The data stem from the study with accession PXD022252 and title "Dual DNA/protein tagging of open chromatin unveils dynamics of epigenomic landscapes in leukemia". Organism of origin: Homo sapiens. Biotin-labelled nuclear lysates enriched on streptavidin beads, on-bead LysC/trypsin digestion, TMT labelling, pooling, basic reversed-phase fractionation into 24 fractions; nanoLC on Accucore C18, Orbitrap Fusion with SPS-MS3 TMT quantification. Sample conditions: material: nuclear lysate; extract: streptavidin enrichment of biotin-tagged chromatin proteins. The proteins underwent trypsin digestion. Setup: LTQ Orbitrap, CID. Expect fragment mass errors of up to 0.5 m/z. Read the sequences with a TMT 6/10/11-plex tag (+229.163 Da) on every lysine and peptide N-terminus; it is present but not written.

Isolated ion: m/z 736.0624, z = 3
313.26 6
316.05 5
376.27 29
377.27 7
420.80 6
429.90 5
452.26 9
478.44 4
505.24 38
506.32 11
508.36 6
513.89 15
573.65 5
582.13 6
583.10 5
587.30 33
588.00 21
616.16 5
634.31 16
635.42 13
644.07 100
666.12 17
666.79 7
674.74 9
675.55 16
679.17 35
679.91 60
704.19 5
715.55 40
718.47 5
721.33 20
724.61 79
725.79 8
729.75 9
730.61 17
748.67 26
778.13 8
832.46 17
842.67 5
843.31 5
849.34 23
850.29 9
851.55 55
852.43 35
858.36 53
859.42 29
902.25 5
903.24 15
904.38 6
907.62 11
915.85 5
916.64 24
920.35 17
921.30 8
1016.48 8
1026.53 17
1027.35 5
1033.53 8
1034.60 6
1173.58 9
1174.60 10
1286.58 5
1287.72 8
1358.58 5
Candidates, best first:
* SPTQSQPAFLATNEEK - near certain
Mods: only the fixed ones | Explained intensity: 53% | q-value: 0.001 | Taxon: Homo sapiens | Measured neutral mass: 2205.165 Da
Peak labels: 376.27: y1, 505.24: y2, 634.31: y3, 849.34: y5, 920.35: y6, 1033.53: y7, 674.74: y10²⁺, 858.36: b6, 1026.53: b8, 513.89: b8²⁺, 1173.58: b9, 587.30: b9²⁺, 1286.58: b10, 644.07: b10²⁺, 679.17: b11²⁺, 851.55: b14²⁺, 915.85: b15²⁺, 616.16: y3-H2O, 832.46: y5-NH3, 1016.48: y7-NH3, 778.13: b13-H2O²⁺, 729.75: b12²⁺ or y11-H2O²⁺, 377.27: y1 isotope, 506.32: y2 isotope, 850.29: y5 isotope, 859.42: b6 isotope, 921.30: y6 isotope, 1027.35: b8 isotope, 1034.60: y7 isotope